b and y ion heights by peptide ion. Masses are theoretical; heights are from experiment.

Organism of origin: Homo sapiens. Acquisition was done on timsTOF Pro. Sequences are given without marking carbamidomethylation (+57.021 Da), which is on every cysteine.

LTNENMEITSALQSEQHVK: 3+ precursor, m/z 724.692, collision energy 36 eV
(246.181 63.0) y2
(256.153 40.1) y4^2
(383.240 50.0) y3
(458.225 38.5) b4
(484.762 100.0) y8^2
(511.299 21.4) y4
(563.796 61.5) y10^2
(572.267 31.2) b5
(614.320 58.8) y11^2
(640.341 42.2) y5
(670.862 51.6) y12^2
(703.308 38.5) b6
(727.373 33.3) y6
(735.383 38.5) y13^2
(800.904 40.6) y14^2
(832.351 56.8) b7
(855.432 54.7) y7
(857.925 57.8) y15^2
(922.446 50.5) y16^2
(945.435 65.6) b8
(968.516 27.6) y8
(979.468 32.3) y17^2
(1029.992 43.8) y18^2
(1039.553 33.9) y9
(1126.585 42.2) y10
(1227.633 41.1) y11
(1340.717 35.4) y12

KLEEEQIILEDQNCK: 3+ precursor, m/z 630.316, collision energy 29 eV
(307.143 60.1) y2
(421.186 35.4) y3
(453.703 65.2) y7^2
(492.274 71.9) b8^2
(500.271 16.3) b4
(549.245 37.1) y4
(629.314 15.7) b5
(664.272 11.8) y5
(757.373 55.1) b6
(793.315 100.0) y6
(870.457 47.2) b7
(906.399 46.6) y7
(983.541 13.5) b8
(1019.483 66.8) y8
(1096.625 23.6) b9

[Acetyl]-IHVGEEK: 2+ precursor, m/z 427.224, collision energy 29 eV
(276.155 29.6) y2
(405.198 42.6) y3
(449.251 26.1) b4
(561.288 60.9) y5
(578.293 100.0) b5
(698.347 37.2) y6
(707.336 14.6) b6

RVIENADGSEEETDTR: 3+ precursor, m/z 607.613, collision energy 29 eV
(276.167 57.3) y2
(391.194 42.7) y3
(428.220 80.2) b8^2
(483.704 77.1) y8^2
(492.241 48.9) y4
(498.303 68.7) b4
(512.215 98.5) y9^2
(600.778 100.0) b11^2
(612.346 79.4) b5
(621.284 49.6) y5
(683.383 35.9) b6
(750.326 90.8) y6
(798.410 49.6) b7
(855.432 90.8) b8
(879.369 60.3) y7
(942.464 53.4) b9
(1071.506 82.4) b10
(1138.449 62.6) y10

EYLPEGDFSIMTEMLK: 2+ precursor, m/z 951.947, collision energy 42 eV
(391.237 100.0) y3
(406.197 88.5) b3
(520.280 34.4) y4
(752.368 80.9) y6
(865.452 18.5) y7
(952.484 32.5) y8
(1099.553 43.3) y9
(1214.580 25.5) y10
(1497.696 32.5) y13

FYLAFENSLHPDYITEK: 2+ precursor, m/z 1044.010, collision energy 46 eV
(311.139 61.4) b2
(377.203 57.0) y3
(424.223 74.6) b3
(490.287 49.1) y4
(495.260 85.1) b4
(642.329 100.0) b5
(653.350 89.5) y5
(771.371 38.6) b6
(865.430 97.4) y7
(1002.489 49.1) y8
(1222.589 64.0) b10
(1445.691 60.5) y12
(1592.759 69.3) y13

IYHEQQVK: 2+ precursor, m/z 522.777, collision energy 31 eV
(374.240 54.7) y3
(502.298 100.0) y4
(631.341 59.1) y5
(768.400 49.6) y6
(931.463 19.7) y7

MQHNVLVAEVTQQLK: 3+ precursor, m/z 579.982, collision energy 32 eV
(309.184 13.8) y5^2
(388.255 25.0) y3
(397.165 44.2) b3
(411.718 64.3) b7^2
(511.208 100.0) b4
(516.314 62.5) y4
(610.277 45.5) b5
(617.362 63.4) y5
(716.430 59.8) y6
(723.361 61.2) b6
(822.429 32.2) b7
(845.473 71.0) y7
(916.510 36.2) y8
(1015.578 4.5) y9
(1022.509 30.3) b9

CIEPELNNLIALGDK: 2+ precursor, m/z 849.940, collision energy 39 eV
(274.122 21.9) b2
(403.165 67.1) b3
(503.282 57.4) y5
(616.366 56.8) y6
(729.451 26.4) y7
(843.493 100.0) y8
(957.536 75.5) y9
(970.430 35.5) b8
(1070.620 46.5) y10
(1296.716 29.0) y12
(1425.758 26.4) y13

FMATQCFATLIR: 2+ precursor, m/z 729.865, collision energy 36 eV
(573.372 95.7) y5
(720.440 50.0) y6
(880.471 49.1) y7
(1008.530 100.0) y8
(1058.443 39.6) b9
(1109.577 40.5) y9
(1180.614 50.0) y10
(1311.655 19.8) y11